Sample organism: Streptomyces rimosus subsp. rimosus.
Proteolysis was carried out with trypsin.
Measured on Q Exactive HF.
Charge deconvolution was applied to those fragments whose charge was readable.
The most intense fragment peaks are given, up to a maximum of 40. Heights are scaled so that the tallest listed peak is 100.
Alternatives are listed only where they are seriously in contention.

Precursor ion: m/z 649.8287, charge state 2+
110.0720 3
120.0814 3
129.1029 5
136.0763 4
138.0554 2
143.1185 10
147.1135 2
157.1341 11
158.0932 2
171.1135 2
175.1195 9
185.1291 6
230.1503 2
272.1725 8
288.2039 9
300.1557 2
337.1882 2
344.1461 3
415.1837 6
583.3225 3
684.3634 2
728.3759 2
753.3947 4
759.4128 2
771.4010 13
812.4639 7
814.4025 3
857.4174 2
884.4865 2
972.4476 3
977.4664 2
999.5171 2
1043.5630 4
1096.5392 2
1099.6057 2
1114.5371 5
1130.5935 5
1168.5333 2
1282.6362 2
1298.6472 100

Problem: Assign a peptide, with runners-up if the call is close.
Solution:
1) IGRDETAAYFR	0.99

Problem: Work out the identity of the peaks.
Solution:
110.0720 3 unassigned
120.0814 3 immonium F
129.1029 5 unassigned
136.0763 4 immonium Y
138.0554 2 unassigned
143.1185 10 a2+
147.1135 2 unassigned
157.1341 11 unassigned
158.0932 2 y1-NH3+
171.1135 2 b2+
175.1195 9 y1+
185.1291 6 unassigned
230.1503 2 unassigned
272.1725 8 unassigned
288.2039 9 unassigned
300.1557 2 unassigned
337.1882 2 unassigned
344.1461 3 unassigned
415.1837 6 unassigned
583.3225 3 unassigned
684.3634 2 unassigned
728.3759 2 y6+
753.3947 4 unassigned
759.4128 2 unassigned
771.4010 13 unassigned
812.4639 7 unassigned
814.4025 3 b8+
857.4174 2 y7+
884.4865 2 unassigned
972.4476 3 y8+
977.4664 2 b9+
999.5171 2 unassigned
1043.5630 4 unassigned
1096.5392 2 unassigned
1099.6057 2 unassigned
1114.5371 5 unassigned
1130.5935 5 unassigned
1168.5333 2 y10-NH3+
1282.6362 2 unassigned
1298.6472 100 p+

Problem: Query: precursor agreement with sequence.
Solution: The theoretical value, m/z 649.8280, yields a relative error of +1.0 ppm.

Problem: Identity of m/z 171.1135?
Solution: m/z: 171.1135 | Ion: b2+ | Description: the first 2 residues (IG), charge 1+

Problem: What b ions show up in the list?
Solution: b2, b8 and b9.

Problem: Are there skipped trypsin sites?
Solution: 1, namely after R3.